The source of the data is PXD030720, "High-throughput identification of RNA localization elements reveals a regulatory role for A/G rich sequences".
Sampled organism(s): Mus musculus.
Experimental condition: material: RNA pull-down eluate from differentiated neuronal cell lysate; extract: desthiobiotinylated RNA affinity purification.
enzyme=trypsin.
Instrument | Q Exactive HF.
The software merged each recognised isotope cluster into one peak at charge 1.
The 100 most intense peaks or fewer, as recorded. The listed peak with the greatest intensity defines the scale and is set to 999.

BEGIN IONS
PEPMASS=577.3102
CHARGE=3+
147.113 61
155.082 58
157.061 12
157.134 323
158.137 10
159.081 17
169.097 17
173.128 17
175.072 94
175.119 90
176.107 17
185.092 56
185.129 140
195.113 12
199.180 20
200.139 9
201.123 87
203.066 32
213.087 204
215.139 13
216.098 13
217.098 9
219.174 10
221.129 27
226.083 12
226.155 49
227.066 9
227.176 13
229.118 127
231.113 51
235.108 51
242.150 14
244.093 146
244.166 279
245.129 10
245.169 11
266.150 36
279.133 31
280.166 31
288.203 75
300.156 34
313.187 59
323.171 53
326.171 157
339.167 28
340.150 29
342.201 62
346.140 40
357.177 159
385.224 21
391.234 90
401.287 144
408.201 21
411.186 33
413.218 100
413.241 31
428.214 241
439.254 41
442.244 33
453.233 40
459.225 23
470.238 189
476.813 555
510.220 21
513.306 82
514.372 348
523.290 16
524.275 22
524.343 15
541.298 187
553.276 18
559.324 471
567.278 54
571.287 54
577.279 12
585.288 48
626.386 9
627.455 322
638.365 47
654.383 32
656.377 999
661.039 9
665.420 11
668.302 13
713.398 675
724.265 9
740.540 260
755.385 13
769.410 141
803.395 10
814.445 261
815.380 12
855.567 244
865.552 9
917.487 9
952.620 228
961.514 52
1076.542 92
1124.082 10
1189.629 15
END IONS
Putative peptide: ALQDILDFTGPPAFPK, 99%
Mods: none
Formula: C82H124N18O23
Explained intensity: 57%
Bond coverage: 13 of 15
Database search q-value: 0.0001
Source protein: MAP7 domain-containing protein 2 (Map7d2, A2AG50)
Order not shown by the fragments: A1-L2, P12-A13
Peak assignments: 147.113: y1, 155.082: int. GP, 157.134: a2, 158.137: a2 iso1, 169.097: int. PA, 185.129: b2, 195.113: int. PP, 199.180: int. IL-CO, 201.123: int. DI-CO, 216.098: int. QD-CO, 226.155: y2-H2O, 227.176: int. IL, 229.118: int. DI, 242.150: int. LQ, 244.093: int. QD, 244.166: y2, 245.129: int. FP, 245.169: y2 iso1, 266.150: int. PPA, 280.166: y5^2, 313.187: b3, 323.171: int. GPPA, 342.201: int. DIL, 357.177: int. LQD, 391.234: y3, 411.186: b4-NH3, 413.218: int. PPAF, 428.214: b4, 513.306: a5, 523.290: b5-H2O, 524.275: b5-NH3, 541.298: b5, 559.324: y5, 626.386: a6, 654.383: b6, 656.377: y6, 713.398: y7, 769.410: b7, 814.445: y8, 961.514: y9, 1076.542: y10, 1189.629: y11